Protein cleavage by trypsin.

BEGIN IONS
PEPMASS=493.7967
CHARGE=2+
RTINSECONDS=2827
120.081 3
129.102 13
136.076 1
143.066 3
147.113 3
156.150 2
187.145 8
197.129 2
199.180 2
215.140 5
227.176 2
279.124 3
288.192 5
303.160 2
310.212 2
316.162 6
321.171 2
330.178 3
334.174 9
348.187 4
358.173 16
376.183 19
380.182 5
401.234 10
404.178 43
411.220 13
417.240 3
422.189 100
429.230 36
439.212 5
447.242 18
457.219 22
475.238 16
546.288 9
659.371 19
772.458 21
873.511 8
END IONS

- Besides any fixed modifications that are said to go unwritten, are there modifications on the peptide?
  The answer is no.

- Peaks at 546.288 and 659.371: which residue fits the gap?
  Gap of 113.083 observed, consistent with residue mass 113.084 for leucine or isoleucine (L/I).

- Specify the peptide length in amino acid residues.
  Length: 8 residues.

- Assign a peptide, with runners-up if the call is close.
  1. LTILELER - 0.85
2. anything else - 0.15

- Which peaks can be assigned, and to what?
  187.15 a_2 | 197.13 b_2-H2O | 215.14 b_2 | 310.21 b_3-H2O | 417.24 y_3 | 546.29 y_4 | 659.37 y_5 | 772.46 y_6 | 873.51 y_7

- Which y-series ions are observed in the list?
  y3, y4, y5, y6 and y7.

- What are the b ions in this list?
  b2.